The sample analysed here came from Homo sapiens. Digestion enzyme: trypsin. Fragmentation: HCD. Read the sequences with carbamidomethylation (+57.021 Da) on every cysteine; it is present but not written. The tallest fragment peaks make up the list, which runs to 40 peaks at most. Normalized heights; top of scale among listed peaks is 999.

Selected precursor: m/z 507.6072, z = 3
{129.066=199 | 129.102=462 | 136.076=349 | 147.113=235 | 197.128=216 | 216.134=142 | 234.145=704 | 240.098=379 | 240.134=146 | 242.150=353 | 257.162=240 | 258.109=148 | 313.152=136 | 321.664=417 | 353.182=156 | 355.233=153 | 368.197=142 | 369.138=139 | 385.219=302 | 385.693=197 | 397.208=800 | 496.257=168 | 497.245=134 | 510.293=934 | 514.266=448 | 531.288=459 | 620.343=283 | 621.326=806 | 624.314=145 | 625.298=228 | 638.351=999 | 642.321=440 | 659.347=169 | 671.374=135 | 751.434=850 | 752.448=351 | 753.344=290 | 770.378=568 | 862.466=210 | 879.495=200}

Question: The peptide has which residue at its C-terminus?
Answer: Lysine (K).

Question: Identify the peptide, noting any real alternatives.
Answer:
#1 KQQEQQLQLYSK, probability 99%

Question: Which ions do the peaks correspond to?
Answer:
147.113 → y1 +K
234.145 → y2 +S
397.208 → y3 +Y
510.293 → y4 +L
638.351 → y5 +Q
751.434 → y6 +L
879.495 → y7 +Q
257.162 → b2 +KQ
385.219 → b3 +Q
514.266 → b4 +E
642.321 → b5 +Q
321.664 → b5^2+
770.378 → b6 +Q
385.693 → b6^2+
129.102 → y1-H2O
216.134 → y2-H2O
620.343 → y5-H2O
621.326 → y5-NH3
862.466 → y7-NH3
240.134 → b2-NH3
368.197 → b3-NH3
496.257 → b4-H2O
624.314 → b5-H2O
625.298 → b5-NH3
313.152 → b5-NH3^2+
240.098 → int(QE-H2O)
242.150 → int(QL)
258.109 → int(QE)
355.233 → int(LQL)
136.076 → imm(Y)

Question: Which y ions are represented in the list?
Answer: y1, y2, y3, y4, y5, y6 and y7.

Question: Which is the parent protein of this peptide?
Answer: Protein FAN (NSMAF, Q92636), residues 7 to 18.